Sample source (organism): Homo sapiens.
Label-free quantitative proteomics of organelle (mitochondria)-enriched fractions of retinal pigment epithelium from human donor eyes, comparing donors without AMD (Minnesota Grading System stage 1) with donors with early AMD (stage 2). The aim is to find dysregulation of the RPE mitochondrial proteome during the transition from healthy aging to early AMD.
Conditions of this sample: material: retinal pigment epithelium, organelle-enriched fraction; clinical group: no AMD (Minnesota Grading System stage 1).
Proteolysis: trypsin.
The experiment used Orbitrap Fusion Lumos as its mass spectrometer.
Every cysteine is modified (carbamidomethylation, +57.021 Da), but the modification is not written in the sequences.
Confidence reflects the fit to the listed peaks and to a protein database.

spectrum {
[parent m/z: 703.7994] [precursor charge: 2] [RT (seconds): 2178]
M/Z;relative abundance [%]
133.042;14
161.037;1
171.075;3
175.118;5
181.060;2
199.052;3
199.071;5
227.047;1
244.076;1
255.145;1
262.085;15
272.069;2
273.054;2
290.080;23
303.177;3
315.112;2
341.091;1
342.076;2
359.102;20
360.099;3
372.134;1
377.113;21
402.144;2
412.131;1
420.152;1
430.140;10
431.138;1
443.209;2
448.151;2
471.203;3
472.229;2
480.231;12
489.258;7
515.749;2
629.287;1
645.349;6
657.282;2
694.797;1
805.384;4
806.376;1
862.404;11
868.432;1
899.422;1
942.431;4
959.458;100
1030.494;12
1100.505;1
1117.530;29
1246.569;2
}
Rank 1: CESAPGCGVWQR (confidence 99%)
PTMs: only the fixed ones
Monoisotopic mass: 1405.5867 Da
Precursor mass error: -1.7 ppm
Explained intensity: 89%
Backbone bonds with an ion: 10 of 11
Species: Homo sapiens
Residues the ladder does not order: G8-V9
Assigned peaks: 133.042 = a1; 175.118 = y1; 262.085 = a2; 272.069 = b2-H2O; 290.080 = b2; 303.177 = y2; 315.112 = PGC internal; 359.102 = b3-H2O; 372.134 = PGCG internal; 377.113 = b3; 430.140 = b4-H2O; 448.151 = b4; 471.203 = PGCGV internal; 472.229 = y3-NH3; 480.231 = y8^2; 489.258 = y3; 515.749 = y9^2; 645.349 = y5; 657.282 = PGCGVW internal; 694.797 = parent-H2O^2; 805.384 = y6; 862.404 = y7; 942.431 = y8-NH3; 959.458 = y8; 1030.494 = y9; 1100.505 = y10-NH3; 1117.530 = y10; 1246.569 = y11